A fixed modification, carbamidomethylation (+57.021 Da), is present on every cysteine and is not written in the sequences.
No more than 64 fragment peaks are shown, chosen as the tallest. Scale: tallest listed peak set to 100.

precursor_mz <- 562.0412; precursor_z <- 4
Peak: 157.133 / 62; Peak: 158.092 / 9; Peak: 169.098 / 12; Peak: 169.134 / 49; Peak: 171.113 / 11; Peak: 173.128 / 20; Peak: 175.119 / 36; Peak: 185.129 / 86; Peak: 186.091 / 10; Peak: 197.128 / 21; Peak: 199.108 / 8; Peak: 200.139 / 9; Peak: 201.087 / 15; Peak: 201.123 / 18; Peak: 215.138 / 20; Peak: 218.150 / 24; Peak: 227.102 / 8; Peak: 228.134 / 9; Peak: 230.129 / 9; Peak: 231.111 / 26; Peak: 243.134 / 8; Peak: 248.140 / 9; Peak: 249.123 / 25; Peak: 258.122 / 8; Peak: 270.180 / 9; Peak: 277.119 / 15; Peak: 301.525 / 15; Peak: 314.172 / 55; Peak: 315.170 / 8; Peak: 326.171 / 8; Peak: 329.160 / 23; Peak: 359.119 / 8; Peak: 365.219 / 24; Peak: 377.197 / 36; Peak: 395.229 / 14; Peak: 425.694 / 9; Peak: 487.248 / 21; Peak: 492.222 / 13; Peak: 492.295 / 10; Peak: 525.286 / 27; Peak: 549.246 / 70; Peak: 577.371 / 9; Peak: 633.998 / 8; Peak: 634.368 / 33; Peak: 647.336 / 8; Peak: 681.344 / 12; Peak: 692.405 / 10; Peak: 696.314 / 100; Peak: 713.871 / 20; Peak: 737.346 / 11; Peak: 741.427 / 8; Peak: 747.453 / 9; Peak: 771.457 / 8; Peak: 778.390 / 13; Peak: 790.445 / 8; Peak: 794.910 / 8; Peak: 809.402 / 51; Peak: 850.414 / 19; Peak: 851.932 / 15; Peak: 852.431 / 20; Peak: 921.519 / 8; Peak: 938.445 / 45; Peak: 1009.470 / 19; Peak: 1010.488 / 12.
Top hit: QFAPVFEGASERHPDLVFAK, probability 90%
Modifications: none | Theoretical neutral mass: 2244.1328 Da | Matched intensity: 18% | Backbone bonds with an ion: 8 of 19 | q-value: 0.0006 | Residues the ladder does not order: Q1-V5, G8-H13, L16-V17, A19-K20
Peak identities: 200.139 y2-H2O; 201.123 y2-NH3; 218.150 y2; 248.140 a2; 258.122 b2-H2O; 329.160 b3-H2O; 365.219 y3; 395.229 y7++; 525.286 b5-H2O; 577.371 y5; 692.405 y6; 713.871 y13++; 778.390 y14++; 851.932 y15++; 852.431 y15++ M+1

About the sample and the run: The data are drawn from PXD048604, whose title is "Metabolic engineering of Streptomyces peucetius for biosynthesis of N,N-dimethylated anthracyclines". Organism(s): Streptomyces peucetius subsp. caesius. Enzyme: trypsin. Spectra from Q Exactive HF, fragmentation method HCD.